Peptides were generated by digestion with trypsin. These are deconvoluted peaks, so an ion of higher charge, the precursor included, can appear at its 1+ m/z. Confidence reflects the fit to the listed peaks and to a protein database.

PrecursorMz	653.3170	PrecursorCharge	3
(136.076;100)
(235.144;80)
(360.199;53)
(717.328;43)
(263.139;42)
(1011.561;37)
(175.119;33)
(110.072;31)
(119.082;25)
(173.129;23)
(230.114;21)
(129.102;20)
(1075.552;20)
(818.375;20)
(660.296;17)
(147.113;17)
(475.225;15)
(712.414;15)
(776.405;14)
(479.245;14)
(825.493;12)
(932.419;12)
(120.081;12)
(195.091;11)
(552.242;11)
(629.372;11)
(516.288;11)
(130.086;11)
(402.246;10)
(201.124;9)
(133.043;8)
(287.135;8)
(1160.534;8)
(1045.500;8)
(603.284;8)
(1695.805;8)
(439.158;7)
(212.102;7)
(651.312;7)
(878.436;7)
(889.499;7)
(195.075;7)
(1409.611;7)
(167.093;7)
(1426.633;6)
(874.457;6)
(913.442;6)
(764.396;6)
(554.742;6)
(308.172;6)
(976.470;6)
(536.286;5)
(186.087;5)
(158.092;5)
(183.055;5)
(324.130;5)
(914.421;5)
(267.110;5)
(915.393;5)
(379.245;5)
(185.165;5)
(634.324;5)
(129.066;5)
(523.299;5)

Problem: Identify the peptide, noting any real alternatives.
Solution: YVVLGHEDLNTGGQDGQR - 0.99

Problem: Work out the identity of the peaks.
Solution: {"110.072": "imm. H", "136.076": "imm. Y", "158.092": "y1-NH3", "175.119": "y1", "186.087": "GQ internal", "235.144": "a2", "263.139": "b2", "267.110": "HE internal", "308.172": "LGH internal", "324.130": "GHE internal", "360.199": "y3", "439.158": "GHED internal", "475.225": "y4", "603.284": "y5", "717.328": "y7", "818.375": "y8", "913.442": "b8", "915.393": "y9-NH3", "932.419": "y9", "1045.500": "y10", "1160.534": "y11", "1409.611": "y13-NH3", "1426.633": "y13", "1695.805": "y16"}

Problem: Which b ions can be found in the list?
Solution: b2 and b8.

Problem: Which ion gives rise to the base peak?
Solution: The ion at m/z 136.076 is imm. Y, corresponding to the immonium ion of tyrosine.